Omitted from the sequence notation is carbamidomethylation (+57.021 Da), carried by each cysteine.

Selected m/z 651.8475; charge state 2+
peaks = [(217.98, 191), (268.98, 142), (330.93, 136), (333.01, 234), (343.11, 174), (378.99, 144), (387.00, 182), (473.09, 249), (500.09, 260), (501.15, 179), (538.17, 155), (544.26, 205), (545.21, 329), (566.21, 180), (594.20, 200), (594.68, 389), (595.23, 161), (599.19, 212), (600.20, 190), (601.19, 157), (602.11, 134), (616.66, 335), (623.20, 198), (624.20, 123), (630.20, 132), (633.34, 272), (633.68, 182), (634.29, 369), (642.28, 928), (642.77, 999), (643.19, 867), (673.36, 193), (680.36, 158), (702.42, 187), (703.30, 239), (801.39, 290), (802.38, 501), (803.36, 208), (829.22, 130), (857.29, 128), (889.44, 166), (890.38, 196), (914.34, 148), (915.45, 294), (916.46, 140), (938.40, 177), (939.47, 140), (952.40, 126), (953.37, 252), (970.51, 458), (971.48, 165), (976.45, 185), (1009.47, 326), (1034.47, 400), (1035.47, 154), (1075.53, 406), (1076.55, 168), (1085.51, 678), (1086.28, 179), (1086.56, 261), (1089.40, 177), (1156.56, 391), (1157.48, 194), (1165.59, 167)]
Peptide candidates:
- HMQIIYAIN[Deamidated]AK | 98%
PTMs: deamidation on N9 | Molecular formula: C59H95N15O16S | Calculated monoisotopic mass: 1301.6802 Da | Precursor mass error: +0.2 ppm | Residues the ladder does not order: Q3-I5, Y6-A7
Ion assignments: y2 217.98; b2 268.98; y3 333.01; b5 623.20; precursor-H2O++ 642.77; y6 680.36; b7 857.29; y8-NH3 889.44; b8-H2O 952.40; b8-NH3 953.37; b8 970.51; b8 isotope 971.48; y9 1034.47; y9 isotope 1035.47; b9 1085.51; b10 1156.56; b10 isotope 1157.48; y10 1165.59

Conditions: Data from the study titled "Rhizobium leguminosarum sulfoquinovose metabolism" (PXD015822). Species of origin: Rhizobium cf. leguminosarum. Sample conditions: material: whole cell lysate; treatment: sulfoquinovose. Digestion: trypsin. Acquisition details: instrument LTQ Orbitrap Elite, fragmentation CID. Fragments were measured at unit resolution, so match them within 0.5 m/z.